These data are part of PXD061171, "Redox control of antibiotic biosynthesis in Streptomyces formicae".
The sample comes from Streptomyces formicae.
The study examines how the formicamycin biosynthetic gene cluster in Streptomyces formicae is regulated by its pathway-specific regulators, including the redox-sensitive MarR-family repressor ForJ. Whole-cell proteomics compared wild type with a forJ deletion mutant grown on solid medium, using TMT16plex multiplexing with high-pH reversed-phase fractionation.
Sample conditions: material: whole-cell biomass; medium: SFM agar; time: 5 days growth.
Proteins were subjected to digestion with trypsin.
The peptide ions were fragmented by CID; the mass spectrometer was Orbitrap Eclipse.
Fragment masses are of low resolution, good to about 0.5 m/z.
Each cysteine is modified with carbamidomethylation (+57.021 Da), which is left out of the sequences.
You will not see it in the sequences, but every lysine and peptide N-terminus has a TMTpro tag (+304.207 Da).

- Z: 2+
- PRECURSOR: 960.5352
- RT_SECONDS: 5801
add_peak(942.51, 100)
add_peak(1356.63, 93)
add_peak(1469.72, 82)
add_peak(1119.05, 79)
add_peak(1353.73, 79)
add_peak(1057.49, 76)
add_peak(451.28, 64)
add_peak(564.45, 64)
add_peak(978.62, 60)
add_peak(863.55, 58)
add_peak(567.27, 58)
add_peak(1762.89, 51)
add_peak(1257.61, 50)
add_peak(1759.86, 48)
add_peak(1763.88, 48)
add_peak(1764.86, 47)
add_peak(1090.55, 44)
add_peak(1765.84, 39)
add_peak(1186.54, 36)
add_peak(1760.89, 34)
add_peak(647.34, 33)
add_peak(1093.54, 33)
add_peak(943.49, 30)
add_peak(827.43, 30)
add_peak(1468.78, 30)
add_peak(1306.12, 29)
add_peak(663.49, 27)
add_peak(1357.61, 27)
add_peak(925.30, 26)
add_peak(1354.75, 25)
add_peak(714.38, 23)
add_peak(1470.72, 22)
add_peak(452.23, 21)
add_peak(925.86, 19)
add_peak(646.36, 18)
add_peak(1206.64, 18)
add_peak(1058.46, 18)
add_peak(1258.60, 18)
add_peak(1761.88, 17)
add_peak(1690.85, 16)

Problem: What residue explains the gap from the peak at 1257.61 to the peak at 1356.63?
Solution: The gap comes to 99.02. The residue that fits is valine (V), residue mass 99.07.

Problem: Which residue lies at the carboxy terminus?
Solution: Lysine, symbol K.

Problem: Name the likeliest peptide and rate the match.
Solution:
  FDFLDDEAVLK (confident)

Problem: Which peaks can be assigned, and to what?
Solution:
451.28: y1
564.45: y2
663.49: y3
863.55: y5
978.62: y6
1093.54: y7
1206.64: y8
1353.73: y9
1468.78: y10
452.23: b1
567.27: b2
714.38: b3
827.43: b4
942.51: b5
1057.49: b6
1186.54: b7
1257.61: b8
1356.63: b9
1469.72: b10
646.36: y3-NH3
943.49: b5 13C
1058.46: b6 13C
1258.60: b8 13C
1354.75: y9 13C
1357.61: b9 13C
1470.72: b10 13C